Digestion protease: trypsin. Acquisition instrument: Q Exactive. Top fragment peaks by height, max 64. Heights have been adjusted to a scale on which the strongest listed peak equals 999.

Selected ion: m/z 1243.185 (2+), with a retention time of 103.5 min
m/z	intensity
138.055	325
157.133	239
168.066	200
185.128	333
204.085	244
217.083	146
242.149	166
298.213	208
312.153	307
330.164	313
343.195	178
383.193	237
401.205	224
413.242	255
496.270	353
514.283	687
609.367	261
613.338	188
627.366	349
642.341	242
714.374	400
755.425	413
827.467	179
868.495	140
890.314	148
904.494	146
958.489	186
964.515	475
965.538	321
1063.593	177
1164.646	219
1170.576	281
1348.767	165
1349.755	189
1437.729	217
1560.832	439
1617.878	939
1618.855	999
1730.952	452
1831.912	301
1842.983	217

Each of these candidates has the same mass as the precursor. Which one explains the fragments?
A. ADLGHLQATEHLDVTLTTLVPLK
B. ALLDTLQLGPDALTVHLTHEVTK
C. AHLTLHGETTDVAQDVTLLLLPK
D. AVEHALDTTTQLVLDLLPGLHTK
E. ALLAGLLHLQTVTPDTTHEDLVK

Candidate B, ALLDTLQLGPDALTVHLTHEVTK. Matching b and y ions: 0 for A, 16 for B, 0 for C, 0 for D and 2 for E.

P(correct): 99%
Fragment matches: y15 = 1617.878, b5 = 514.283, y8 = 964.515, y16 = 1730.952, y14 = 1560.832, b7 = 755.425, y6 = 714.374, b5-H2O = 496.270, b6 = 627.366, b2 = 185.128, internal-LDT = 330.164, b6-H2O = 609.367, b4 = 413.242, a2 = 157.133, internal-LGPD = 383.193, internal-DALT = 401.205, y10 = 1164.646, b3 = 298.213, y5 = 613.338, y7 = 827.467, y9 = 1063.593, internal-LQ = 242.149, y12 = 1348.767, internal-DT = 217.083